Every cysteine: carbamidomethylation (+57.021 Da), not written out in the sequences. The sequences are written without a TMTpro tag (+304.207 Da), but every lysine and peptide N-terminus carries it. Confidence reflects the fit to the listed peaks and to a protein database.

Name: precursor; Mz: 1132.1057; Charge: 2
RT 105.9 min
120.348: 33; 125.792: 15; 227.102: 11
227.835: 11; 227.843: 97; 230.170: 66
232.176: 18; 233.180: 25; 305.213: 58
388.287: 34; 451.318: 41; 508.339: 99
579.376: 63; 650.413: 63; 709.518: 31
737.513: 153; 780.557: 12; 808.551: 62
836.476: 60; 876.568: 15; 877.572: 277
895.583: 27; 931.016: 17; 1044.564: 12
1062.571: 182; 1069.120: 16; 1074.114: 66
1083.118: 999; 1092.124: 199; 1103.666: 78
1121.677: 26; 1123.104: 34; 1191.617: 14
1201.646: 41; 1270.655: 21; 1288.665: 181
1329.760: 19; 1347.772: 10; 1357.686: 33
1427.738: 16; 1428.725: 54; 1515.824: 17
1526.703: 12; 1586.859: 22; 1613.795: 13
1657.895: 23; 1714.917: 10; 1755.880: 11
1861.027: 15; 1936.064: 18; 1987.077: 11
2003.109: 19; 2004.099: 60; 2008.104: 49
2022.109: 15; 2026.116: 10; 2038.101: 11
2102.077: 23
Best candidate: KAS(ph)PEPEGEAAGK
Confidence in the match: confident
Competing matches: none close
Molecular formula: C77[13C]21H163N18[15N]6O33P
Theoretical neutral mass: 2262.2079 Da
Precursor mass error: -4.9 ppm
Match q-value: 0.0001
Source protein: Interferon regulatory factor 2-binding protein 1 (IRF2BP1, Q8IU81)
Location: 382-394
Neutral mass: 2262.197 Da
Assignments: 227.10 int(PE), 305.21 intact tag, 451.32 y1, 508.34 y2, 579.38 y3, 650.41 y4, 709.52 a1, 737.51 b1, 780.56 a2, 808.55 b2, 836.48 y6, 877.57 b3-H3PO4, 1044.56 y8-H2O, 1062.57 y8, 1083.12 precursor-H3PO4++, 1103.67 b5-H3PO4, 1123.10 precursor-H2O++, 1191.62 y9, 1201.65 b5, 1270.66 y10-H2O, 1288.67 y10, 1329.76 b7-H3PO4, 1357.69 y11-H3PO4, 1427.74 b7, 1428.73 y12-H3PO4, 1515.82 b9-H3PO4, 1526.70 y12, 1586.86 b10-H3PO4, 1613.80 b9, 1657.90 b11-H3PO4, 1714.92 b12-H3PO4, 1755.88 b11

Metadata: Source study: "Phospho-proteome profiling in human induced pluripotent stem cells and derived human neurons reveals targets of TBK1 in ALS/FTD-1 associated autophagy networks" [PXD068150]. organism=Homo sapiens. The sample: method: TMTpro 18-plex, Orbitrap HCD MS2. Proteins were digested with trypsin. How were the ions fragmented? By HCD.